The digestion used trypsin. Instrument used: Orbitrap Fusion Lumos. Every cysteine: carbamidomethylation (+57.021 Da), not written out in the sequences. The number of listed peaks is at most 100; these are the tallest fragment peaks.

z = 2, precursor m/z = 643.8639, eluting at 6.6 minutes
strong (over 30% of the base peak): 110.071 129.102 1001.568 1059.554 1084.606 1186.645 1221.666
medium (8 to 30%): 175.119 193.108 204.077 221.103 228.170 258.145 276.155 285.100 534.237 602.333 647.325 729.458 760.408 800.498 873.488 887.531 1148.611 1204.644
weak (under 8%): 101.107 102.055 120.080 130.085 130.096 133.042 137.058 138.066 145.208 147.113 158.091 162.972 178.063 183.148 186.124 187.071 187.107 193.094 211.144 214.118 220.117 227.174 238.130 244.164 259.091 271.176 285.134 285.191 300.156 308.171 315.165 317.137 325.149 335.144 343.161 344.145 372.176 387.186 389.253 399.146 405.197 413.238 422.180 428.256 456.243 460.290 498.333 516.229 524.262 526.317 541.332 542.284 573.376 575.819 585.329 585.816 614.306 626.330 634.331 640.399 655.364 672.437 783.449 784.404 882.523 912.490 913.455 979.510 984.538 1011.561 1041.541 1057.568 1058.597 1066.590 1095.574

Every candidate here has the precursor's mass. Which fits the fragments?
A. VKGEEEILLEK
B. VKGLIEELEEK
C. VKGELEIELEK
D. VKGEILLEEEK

D

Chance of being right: 0.99
Peak assignments:
m/z 147.113: y1 +K
m/z 276.155: y2 +E
m/z 405.197: y3 +E
m/z 534.237: y4 +E
m/z 647.325: y5 +L
m/z 760.408: y6 +L
m/z 873.488: y7 +I
m/z 1059.554: y9 +GE
m/z 228.170: b2 +VK
m/z 285.191: b3 +G
m/z 640.399: b6 +EIL
m/z 882.523: b8 +LE
m/z 1011.561: b9 +E
m/z 129.102: y1-H2O
m/z 130.085: y1-NH3
m/z 258.145: y2-H2O
m/z 387.186: y3-H2O
m/z 516.229: y4-H2O
m/z 315.165: y5-H2O++
m/z 984.538: y8-H2O
m/z 1041.541: y9-H2O
m/z 585.329: y10-H2O++
m/z 585.816: y10-NH3++
m/z 211.144: b2-NH3
m/z 300.156: internal-GEI
m/z 372.176: internal-LEE
m/z 413.238: internal-GEIL
m/z 101.107: immonium K
m/z 102.055: immonium E